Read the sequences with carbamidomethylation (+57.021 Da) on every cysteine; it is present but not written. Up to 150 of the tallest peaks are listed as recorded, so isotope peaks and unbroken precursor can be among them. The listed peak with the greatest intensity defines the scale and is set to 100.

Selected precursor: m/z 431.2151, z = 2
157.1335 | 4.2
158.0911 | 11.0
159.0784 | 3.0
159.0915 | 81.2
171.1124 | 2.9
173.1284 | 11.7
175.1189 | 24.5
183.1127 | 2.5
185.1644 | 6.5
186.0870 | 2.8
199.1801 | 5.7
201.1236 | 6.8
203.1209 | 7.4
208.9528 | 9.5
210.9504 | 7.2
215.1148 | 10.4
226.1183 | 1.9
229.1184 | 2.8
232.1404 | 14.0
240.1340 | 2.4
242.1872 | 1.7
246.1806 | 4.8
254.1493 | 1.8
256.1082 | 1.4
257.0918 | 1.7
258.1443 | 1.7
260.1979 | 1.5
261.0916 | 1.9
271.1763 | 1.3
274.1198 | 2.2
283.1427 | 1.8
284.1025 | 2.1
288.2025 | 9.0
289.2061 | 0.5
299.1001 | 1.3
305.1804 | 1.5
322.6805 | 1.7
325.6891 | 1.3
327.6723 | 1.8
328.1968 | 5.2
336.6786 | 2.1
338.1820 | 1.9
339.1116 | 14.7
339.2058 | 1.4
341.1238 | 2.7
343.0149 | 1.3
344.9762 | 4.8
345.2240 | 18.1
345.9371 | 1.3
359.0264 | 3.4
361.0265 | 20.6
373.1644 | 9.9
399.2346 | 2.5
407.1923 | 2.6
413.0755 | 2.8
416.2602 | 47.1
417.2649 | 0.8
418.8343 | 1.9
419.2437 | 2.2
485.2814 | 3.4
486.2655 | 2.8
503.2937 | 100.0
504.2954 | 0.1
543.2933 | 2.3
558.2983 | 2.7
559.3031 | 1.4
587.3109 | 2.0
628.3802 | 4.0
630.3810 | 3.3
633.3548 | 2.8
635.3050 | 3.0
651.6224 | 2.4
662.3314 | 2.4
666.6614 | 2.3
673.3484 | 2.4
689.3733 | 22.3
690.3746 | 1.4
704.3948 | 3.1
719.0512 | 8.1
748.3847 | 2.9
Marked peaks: 158.0911 -> y1-NH3 | 159.0915 -> imm W | 171.1124 -> LG internal | 175.1189 -> y1 | 215.1148 -> y2-NH3 | 232.1404 -> y2 | 256.1082 -> WS-H2O internal | 274.1198 -> WS internal | 328.1968 -> y3-NH3 | 336.6786 -> y6-NH3++ | 341.1238 -> b3-H2O | 345.2240 -> y3 | 399.2346 -> y4-NH3 | 416.2602 -> y4 | 417.2649 -> y4 13C | 485.2814 -> y5-H2O | 486.2655 -> y5-NH3 | 503.2937 -> y5 | 504.2954 -> y5 13C | 689.3733 -> y6 | 690.3746 -> y6 13C
Leading candidate: GDWSALGR (high)
PTMs: none
Formula: C37H56N12O12
Theoretical neutral mass: 860.4141 Da
Precursor error: +1.8 ppm
Bond coverage: 6 of 7
Residues the ladder does not order: G1-D2

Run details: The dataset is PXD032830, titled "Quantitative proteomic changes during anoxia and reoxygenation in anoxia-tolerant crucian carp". Sample details: organism: Carassius carassius. Proteins were digested with trypsin. Spectra were acquired on Q Exactive.